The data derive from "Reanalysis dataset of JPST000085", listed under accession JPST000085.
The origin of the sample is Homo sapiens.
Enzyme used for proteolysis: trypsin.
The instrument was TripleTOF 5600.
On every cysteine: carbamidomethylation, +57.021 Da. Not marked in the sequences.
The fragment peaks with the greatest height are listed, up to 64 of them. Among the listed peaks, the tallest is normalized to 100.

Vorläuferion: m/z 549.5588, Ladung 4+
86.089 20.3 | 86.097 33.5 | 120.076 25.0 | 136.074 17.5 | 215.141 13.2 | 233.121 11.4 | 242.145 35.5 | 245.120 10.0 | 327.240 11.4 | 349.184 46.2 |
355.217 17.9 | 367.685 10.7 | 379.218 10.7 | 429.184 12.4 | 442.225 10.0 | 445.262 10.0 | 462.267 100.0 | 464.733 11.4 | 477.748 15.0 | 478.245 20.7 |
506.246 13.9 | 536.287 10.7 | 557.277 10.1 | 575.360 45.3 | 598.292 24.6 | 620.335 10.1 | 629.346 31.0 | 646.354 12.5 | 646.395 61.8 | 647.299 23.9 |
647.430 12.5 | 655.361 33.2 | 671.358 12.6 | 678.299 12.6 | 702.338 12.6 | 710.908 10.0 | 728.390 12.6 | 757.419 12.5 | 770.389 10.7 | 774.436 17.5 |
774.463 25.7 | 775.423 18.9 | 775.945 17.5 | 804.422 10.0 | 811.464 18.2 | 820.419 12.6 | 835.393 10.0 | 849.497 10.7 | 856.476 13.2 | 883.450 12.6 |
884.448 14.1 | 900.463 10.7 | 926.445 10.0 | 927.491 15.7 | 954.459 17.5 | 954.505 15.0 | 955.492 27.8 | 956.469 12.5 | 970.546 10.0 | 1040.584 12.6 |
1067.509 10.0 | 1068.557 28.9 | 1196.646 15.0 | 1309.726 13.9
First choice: AGLLPSGPRPGYAAIQALLSSR, probability 90%
Modified residues: none
Error: -7.3 ppm
Explained intensity: 36%
Backbone bonds with an ion: 7 of 21
Protein match: NADPH:adrenodoxin oxidoreductase, mitochondrial (FDXR, P22570)
Location: 427-448
Organism: Homo sapiens
Measured neutral mass: 2194.206 Da
Order not fixed by the main ion series: A1-L3, L4-R9, P10-I15, S20-R22
Fragment ions: 349.18 [y3], 462.27 [y4], 575.36 [y5], 646.40 [y6], 774.44 [y7], 242.15 [b3], 849.50 [b9], 775.42 [b16++], 245.12 [y2-NH3], 757.42 [y7-NH3], 379.22 [y7-NH3++], 646.35 [b14-NH3++], 86.10 [L/I immonium], 136.07 [Y immonium]